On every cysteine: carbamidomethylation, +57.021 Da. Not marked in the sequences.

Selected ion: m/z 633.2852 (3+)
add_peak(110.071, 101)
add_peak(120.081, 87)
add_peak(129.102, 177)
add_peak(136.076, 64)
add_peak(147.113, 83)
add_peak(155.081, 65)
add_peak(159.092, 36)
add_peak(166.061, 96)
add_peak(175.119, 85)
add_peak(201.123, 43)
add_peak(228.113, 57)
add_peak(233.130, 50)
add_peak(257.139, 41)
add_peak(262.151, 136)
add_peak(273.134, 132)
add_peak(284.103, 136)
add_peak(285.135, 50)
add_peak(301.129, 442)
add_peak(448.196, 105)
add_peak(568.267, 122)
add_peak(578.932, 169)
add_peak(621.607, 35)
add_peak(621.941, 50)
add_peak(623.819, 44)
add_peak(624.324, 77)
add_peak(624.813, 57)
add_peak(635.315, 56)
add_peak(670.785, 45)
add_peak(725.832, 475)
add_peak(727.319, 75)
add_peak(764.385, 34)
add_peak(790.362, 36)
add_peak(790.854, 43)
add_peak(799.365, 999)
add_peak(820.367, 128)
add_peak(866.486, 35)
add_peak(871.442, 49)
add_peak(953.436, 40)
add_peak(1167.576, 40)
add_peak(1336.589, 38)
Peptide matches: {"YHFWESCPRPFESR": "90%"}
Formula: C87H116N24O23S; Theoretical neutral mass: 1896.8366 Da; Bonds covered: 7 of 13; Order taken from the database: W4-E5, S6-R9, P10-E12
Marked peaks:
mz,ion
799.365,y(12)²⁺
725.832,y(11)²⁺
301.129,b(2)
578.932,y(13)³⁺
262.151,y(2)
273.134,a(2)
568.267,y(9)²⁺
448.196,b(3)
110.071,Imm-H
120.081,Imm-F
175.119,y(1)
136.076,Imm-Y
635.315,y(5)
285.135,internal-HF
871.442,y(7)-NH3
790.854,y(12)-NH3²⁺
257.139,internal-HF-CO
790.362,y(12)-H2O²⁺
159.092,Imm-W

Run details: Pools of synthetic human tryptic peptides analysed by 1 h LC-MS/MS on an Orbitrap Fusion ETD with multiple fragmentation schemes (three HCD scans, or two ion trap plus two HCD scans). Sample conditions: run type: standard. MS2 fragmentation method: HCD. The sample consists of synthetic peptides.